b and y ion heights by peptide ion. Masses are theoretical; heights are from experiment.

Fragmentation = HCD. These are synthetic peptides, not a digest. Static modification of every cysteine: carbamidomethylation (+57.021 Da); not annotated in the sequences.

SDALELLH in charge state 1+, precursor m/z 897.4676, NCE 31
156.077 989 y1
269.161 809 y2
274.103 420 b3
382.245 370 y3
387.187 350 b4
511.287 180 y4
516.230 999 b5
629.314 599 b6

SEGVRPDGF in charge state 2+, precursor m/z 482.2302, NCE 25
166.086 80 y1
217.082 460 b2
223.108 40 y2
274.103 90 b3
373.172 30 b4
435.187 80 y4
438.714 20 y8^2
529.273 80 b5
591.289 180 y5
690.357 60 y6
741.353 40 b7
747.378 999 y7
798.374 60 b8
876.421 20 y8

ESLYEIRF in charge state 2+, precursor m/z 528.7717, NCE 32
166.086 210 y1
217.082 120 b2
322.187 170 y2
330.166 30 b3
364.192 40 y5^2
435.271 529 y3
564.314 889 y4
727.377 999 y5
840.461 310 y6
927.493 110 y7

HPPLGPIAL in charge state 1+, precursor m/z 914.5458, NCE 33
235.119 270 b2
413.276 50 y4
445.256 50 b4
470.297 50 y5
502.277 40 b5
583.381 10 y6
680.434 170 y7
712.414 20 b7
777.487 999 y8
783.451 50 b8